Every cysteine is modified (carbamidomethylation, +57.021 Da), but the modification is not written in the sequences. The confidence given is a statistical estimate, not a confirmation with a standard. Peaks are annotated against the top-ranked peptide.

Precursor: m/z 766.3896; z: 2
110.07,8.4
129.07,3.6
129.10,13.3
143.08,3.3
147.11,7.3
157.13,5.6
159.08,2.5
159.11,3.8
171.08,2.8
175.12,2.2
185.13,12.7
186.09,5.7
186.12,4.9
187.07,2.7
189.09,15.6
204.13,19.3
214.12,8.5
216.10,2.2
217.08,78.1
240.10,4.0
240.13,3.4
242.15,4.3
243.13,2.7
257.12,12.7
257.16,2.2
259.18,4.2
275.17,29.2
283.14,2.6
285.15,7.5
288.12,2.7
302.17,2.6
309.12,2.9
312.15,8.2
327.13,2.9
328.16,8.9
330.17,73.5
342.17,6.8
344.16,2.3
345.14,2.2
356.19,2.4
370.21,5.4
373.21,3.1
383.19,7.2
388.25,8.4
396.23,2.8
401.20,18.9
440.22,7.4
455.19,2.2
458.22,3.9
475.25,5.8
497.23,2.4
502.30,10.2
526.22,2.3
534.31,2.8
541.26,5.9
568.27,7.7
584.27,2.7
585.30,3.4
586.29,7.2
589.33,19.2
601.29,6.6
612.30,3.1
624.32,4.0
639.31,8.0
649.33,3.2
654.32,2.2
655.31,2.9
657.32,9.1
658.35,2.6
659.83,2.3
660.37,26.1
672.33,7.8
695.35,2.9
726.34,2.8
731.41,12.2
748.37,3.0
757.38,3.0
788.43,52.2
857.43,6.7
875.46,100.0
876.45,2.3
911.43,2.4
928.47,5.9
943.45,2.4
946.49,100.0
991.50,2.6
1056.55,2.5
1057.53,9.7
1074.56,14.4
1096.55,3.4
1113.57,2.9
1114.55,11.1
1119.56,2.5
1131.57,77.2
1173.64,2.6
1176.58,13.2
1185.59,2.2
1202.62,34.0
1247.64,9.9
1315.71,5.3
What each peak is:
y1+	147.11
y2+	204.13
y3+	275.17
y4+	388.25
y5+	502.30
y6+	589.33
y7+	660.37
y8+	731.41
y9+	788.43
y10+	875.46
y11+	946.49
y12+	1074.56
y13+	1131.57
y14+	1202.62
y15++	658.35
b2+	217.08
b3+	330.17
b4+	401.20
b5+	458.22
b6+	586.29
b7+	657.32
b11+	943.45
y1-H2O+	129.10
y2-H2O+	186.12
y3-H2O+	257.16
y12-H2O+	1056.55
y12-NH3+	1057.53
y13-H2O+	1113.57
y13-NH3+	1114.55
y14-NH3+	1185.59
b3-H2O+	312.15
b4-H2O+	383.19
b5-H2O+	440.22
b6-H2O+	568.27
b7-H2O+	639.31
b8-H2O+	726.34
a2+	189.09
a3+	302.17
a4+	373.21
parent-H2O++	757.38
int. AG	129.07
int. AA	143.08
int. LA-CO	157.13
int. AS	159.08
int. LA	185.13
int. GQ	186.09
int. ASG	216.10
int. LAG	242.15
int. EL	243.13
int. AGQ	257.12
int. AGQA	328.16
int. GQAS	344.16
int. LAGQ	370.21
Rank 1: SELAGQASGAASNIAGK (firm)
Modifications: none
Elemental formula: C62H106N20O25
Explained intensity: 82%
Protein match: LEA domain protein (SMACR_05938, A0A8S8ZK75)
Protein's organism: Sordaria macrospora
Neutral mass: 1530.765 Da
Cleavage: one end was not made by the enzyme

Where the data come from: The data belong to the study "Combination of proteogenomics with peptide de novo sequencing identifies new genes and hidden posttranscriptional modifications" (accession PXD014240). The biological material was derived from Sordaria macrospora. Recorded for this sample: strain: R19027 (wild type); genotype: wild type; genome: PRJNA391581; material: mycelium; time: 7 days; medium: BMM liquid medium; method: trypsin digestion, pH 8. Digestion: trypsin.